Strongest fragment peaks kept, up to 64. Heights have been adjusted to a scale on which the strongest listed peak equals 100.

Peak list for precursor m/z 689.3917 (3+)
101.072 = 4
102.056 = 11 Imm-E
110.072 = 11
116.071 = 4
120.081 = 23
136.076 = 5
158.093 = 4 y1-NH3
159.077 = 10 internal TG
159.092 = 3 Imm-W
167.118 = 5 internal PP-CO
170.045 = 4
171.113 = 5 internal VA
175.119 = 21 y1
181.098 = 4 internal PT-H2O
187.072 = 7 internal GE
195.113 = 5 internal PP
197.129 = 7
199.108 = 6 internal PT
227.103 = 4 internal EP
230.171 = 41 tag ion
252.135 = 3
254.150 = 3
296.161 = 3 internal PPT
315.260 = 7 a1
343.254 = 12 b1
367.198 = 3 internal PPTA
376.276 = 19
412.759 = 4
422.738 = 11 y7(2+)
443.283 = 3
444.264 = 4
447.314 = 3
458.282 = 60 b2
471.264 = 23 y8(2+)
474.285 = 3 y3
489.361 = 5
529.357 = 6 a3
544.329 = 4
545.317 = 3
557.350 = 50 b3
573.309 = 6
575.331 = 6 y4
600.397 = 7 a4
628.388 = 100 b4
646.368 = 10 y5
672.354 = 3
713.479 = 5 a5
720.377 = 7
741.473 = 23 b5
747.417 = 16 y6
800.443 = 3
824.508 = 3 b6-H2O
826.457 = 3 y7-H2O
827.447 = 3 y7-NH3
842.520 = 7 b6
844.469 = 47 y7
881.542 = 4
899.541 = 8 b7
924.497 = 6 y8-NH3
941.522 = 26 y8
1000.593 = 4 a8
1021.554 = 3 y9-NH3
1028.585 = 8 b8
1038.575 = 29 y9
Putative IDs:
* [TMT6plex]-LDVAITGEPPPTATWLR	near certain
Modified residues: a TMT 6/10/11-plex tag on the N-terminus
Molecular formula: C92[13C]4H153N22[15N]O27
Precursor error: +5.9 ppm
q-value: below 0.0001
Protein: Myosin-binding protein C, fast-type (Mybpc2, Q5XKE0)
Residues: 559-575
Protein's organism: Mus musculus
Observed mass: 2065.153 Da

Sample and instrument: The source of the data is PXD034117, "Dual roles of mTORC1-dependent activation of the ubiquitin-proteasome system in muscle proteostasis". The sample was taken from Mus musculus. The peptides come from proteins digested with trypsin. Instrument = Q Exactive HF.